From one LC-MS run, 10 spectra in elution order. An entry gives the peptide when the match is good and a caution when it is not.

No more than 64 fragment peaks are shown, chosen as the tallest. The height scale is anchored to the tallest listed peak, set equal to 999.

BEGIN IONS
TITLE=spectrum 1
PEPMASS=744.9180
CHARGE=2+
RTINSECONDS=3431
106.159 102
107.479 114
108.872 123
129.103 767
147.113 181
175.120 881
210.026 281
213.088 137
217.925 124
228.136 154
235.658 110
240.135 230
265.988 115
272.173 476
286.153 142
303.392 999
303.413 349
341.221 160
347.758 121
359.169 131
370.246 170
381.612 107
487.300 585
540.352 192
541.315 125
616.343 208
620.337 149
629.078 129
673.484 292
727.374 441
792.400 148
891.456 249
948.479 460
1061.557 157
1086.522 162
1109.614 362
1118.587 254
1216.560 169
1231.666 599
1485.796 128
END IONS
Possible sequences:
1) KQLGIGVGDTTKDR as its M+1 isotope - secure, 99%
Annotated peaks:
175.120,y1
620.337,y5
891.456,y8
948.479,y9
1061.557,y10
1118.587,y11
1231.666,y12
616.343,y12++
370.246,b3
540.352,b5
240.135,b2-NH3
228.136,int. GIG
341.221,int. LGIG

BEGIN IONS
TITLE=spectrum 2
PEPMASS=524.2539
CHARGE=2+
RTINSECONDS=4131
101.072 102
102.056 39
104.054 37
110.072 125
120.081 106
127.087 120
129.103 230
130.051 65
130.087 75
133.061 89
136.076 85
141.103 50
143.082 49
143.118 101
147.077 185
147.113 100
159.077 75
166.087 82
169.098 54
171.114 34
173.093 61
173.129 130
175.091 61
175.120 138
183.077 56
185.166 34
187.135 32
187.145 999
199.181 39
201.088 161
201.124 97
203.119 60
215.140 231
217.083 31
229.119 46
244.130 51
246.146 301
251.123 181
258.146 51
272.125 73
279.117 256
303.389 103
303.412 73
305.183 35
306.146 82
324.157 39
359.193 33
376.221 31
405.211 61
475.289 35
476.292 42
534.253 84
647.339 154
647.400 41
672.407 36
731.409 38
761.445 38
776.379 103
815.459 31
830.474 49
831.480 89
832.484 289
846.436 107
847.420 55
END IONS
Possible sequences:
1) (fo)-TAAEIETER - probable, 85%
Annotated peaks:
175.120,y1
405.211,y3
534.253,y4
647.339,y5
776.379,y6
847.420,y7
130.051,b1
201.088,b2
272.125,b3
183.077,b2-H2O
102.056,a1
173.093,a2
244.130,a3

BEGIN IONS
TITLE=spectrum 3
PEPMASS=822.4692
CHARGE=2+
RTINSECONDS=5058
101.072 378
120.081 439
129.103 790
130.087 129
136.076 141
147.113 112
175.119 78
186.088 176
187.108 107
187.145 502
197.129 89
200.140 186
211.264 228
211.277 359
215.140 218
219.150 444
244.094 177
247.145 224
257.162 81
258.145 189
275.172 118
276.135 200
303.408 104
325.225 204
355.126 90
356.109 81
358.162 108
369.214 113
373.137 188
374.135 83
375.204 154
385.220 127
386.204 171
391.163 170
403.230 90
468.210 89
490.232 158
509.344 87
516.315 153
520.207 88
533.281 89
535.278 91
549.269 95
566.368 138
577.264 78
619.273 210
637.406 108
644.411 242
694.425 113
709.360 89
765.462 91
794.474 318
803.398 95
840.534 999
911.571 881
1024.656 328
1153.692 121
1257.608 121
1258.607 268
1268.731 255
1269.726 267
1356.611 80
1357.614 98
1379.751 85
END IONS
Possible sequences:
1) VFQDEIAPVKIQQK as its M+1 isotope - secure, 99%
Annotated peaks:
147.113,y1
275.172,y2
403.230,y3
516.315,y4
644.411,y5
840.534,y7
911.571,y8
1024.656,y9
1153.692,y10
1268.731,y11
247.145,b2
375.204,b3
490.232,b4
619.273,b5
803.398,b7
129.103,y1-H2O
130.087,y1-NH3
257.162,y2-H2O
258.145,y2-NH3
385.220,y3-H2O
386.204,y3-NH3
1379.751,y12-NH3
219.150,a2
197.129,int. PV
244.094,int. QD
276.135,int. FQ
325.225,int. PVK
355.126,int. QDE-H2O
358.162,int. DEI
373.137,int. QDE
391.163,int. FQD
520.207,int. FQDE
566.368,int. PVKIQ
694.425,int. PVKIQQ
101.072,imm Q
120.081,imm F
1269.726,y11 isotope

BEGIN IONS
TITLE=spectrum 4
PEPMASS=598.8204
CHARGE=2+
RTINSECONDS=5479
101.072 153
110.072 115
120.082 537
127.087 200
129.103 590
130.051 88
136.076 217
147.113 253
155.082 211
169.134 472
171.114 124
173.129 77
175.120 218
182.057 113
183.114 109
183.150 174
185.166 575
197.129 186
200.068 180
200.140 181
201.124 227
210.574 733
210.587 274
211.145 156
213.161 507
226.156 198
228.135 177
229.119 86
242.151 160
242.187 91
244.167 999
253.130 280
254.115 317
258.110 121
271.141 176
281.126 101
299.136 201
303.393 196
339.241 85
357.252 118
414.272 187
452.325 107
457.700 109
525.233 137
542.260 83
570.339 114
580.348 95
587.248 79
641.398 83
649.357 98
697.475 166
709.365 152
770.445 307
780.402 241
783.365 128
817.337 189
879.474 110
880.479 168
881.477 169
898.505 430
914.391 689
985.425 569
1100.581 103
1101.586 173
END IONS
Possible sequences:
1) (fo)-NGVQENLGLPK - favoured, 75%
Annotated peaks:
147.113,y1
244.167,y2
357.252,y3
414.272,y4
641.398,y6
770.445,y7
898.505,y8
200.068,b2
299.136,b3
783.365,b7
129.103,y1-H2O
226.156,y2-H2O
339.241,y3-H2O
881.477,y8-NH3
182.057,b2-H2O
281.126,b3-H2O
271.141,a3
101.072,imm Q

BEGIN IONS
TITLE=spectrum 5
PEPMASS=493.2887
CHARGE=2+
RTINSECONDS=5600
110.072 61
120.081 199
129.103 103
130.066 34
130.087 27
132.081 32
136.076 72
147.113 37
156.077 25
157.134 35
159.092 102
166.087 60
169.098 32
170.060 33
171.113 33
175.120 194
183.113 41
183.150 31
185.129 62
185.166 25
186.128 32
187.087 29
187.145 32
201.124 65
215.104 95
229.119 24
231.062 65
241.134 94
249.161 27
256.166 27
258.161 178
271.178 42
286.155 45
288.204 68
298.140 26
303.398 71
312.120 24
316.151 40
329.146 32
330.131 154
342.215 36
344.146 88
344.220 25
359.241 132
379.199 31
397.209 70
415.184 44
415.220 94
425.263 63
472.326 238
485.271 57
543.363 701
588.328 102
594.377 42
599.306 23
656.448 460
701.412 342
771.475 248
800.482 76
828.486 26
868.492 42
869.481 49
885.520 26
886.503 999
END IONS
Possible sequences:
1) VN(deam)DIALAIR - secure, 99%
Annotated peaks:
175.120,y1
288.204,y2
359.241,y3
472.326,y4
543.363,y5
656.448,y6
771.475,y7
886.503,y8
215.104,b2
330.131,b3
271.178,y2-NH3
342.215,y3-NH3
868.492,y8-H2O
869.481,y8-NH3
312.120,b3-H2O
157.134,int. IA-CO
185.129,int. IA
201.124,int. DI-CO
229.119,int. DI
231.062,int. N(deam)D
256.166,int. ALA
344.146,int. N(deam)DI
415.184,int. N(deam)DIA

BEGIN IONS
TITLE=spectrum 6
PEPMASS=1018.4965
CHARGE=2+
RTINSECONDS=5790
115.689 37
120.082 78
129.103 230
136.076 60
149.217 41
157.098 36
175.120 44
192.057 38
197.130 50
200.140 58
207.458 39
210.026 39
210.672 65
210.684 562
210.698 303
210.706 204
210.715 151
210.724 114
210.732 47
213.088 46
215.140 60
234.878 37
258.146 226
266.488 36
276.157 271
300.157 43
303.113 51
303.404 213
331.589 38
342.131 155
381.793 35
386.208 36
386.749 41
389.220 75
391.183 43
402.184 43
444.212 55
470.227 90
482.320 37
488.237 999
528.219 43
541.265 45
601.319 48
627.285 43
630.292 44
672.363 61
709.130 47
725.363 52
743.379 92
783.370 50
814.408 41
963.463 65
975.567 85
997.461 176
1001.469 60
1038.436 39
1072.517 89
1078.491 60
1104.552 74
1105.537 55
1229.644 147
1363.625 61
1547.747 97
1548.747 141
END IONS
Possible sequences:
1) LTDNPYKMN(deam)GLDAIPDEK as its M+1 isotope - probable, 90%
Annotated peaks:
276.157,y2
391.183,y3
488.237,y4
601.319,y5
672.363,y6
1072.517,y10
215.140,b2
444.212,b4
541.265,b5
963.463,b8
1078.491,b9
1363.625,b12
1547.747,b14
129.103,y1-H2O
258.146,y2-H2O
470.227,y4-H2O
197.130,b2-H2O
814.408,b7-H2O
300.157,int. LDA
342.131,int. PDE
389.220,int. PYK
136.076,imm Y
1548.747,b14 isotope

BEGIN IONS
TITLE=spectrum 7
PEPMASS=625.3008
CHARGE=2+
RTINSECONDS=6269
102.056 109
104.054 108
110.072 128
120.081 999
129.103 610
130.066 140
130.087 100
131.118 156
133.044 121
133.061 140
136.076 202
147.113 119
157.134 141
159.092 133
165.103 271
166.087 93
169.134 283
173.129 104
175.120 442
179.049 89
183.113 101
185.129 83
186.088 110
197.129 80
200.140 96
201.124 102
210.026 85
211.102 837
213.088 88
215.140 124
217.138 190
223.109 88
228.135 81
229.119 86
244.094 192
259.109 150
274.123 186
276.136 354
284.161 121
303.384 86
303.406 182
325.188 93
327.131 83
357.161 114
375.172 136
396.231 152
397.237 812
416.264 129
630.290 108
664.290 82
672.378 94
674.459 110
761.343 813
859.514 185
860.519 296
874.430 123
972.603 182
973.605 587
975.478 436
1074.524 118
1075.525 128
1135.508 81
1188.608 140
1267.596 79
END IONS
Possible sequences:
1) IC(cam)TLPGMWDR as its M+1 isotope - secure, 99%
Annotated peaks:
175.120,y1
664.290,y5
761.343,y6
874.430,y7
975.478,y8
1135.508,y9
274.123,b2
375.172,b3
357.161,b3-H2O
104.054,imm M
133.044,imm C(cam)
159.092,imm W

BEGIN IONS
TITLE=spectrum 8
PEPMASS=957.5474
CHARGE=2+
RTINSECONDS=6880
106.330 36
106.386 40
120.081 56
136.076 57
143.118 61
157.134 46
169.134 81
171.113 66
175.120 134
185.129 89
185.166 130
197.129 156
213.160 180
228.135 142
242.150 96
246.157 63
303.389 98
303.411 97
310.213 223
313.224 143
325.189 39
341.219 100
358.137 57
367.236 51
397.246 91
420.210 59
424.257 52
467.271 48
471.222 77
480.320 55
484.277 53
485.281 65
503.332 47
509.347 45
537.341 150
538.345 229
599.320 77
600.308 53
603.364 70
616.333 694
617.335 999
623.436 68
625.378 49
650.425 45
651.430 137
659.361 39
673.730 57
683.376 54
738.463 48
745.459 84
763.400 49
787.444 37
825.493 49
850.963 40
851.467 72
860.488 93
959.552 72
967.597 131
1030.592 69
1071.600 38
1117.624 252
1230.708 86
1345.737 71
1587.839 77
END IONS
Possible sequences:
1) VLIGGQDISAVDLESLRK as its M+1 isotope - secure, 99%
Annotated peaks:
503.332,y4
745.459,y6
860.488,y7
959.552,y8
1030.592,y9
1117.624,y10
1230.708,y11
1345.737,y12
1587.839,y15
850.963,y16++
213.160,b2
683.376,b7
185.166,a2
851.467,y16++ isotope

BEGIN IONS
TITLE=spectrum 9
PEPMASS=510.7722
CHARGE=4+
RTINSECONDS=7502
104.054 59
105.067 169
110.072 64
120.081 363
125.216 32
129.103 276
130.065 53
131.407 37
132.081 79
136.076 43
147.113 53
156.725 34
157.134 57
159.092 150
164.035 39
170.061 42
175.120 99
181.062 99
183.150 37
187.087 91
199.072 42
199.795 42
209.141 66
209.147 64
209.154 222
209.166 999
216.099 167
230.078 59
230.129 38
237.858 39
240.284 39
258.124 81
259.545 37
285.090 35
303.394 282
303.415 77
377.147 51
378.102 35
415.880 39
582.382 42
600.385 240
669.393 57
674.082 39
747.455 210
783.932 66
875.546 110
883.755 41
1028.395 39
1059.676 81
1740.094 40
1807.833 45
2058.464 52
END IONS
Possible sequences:
1) SQAWDNFMALKFPTVKR as its M+1 isotope - secure, 99%
Annotated peaks:
175.120,y1
600.385,y5
747.455,y6
875.546,y7
1059.676,y9
669.393,y11++
783.932,y13++
216.099,b2
582.382,y5-H2O
199.072,b2-NH3
377.147,int. DNF
104.054,imm M
120.081,imm F
159.092,imm W

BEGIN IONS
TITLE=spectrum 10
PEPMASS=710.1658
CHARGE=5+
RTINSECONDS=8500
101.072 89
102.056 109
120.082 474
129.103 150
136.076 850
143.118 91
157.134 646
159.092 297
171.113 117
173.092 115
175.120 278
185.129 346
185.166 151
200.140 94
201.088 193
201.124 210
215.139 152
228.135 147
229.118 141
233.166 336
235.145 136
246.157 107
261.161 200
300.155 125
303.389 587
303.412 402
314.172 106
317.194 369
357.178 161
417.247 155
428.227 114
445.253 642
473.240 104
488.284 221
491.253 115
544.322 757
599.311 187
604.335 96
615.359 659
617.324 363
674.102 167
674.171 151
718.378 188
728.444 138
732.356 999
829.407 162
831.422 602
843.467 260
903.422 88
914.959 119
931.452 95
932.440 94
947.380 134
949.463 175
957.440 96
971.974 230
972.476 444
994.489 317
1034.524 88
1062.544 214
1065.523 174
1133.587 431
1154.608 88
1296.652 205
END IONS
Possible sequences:
1) IFETINPTTAEVIAEIQC(cam)ADKEDIDIAVQAAR as its M+2 isotope - probable, 85%
Annotated peaks:
175.120,y1
246.157,y2
317.194,y3
445.253,y4
544.322,y5
615.359,y6
728.444,y7
843.467,y8
261.161,b2
491.253,b4
604.335,b5
718.378,b6
428.227,y4-NH3
829.407,y15-NH3++
473.240,b4-H2O
233.166,a2
300.155,int. PTT
314.172,int. IAE
101.072,imm Q
102.056,imm E
120.082,imm F

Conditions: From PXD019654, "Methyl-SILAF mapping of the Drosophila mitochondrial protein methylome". Source species: Drosophila melanogaster. The peptides result from digestion with trypsin. The peptide ions were fragmented by HCD.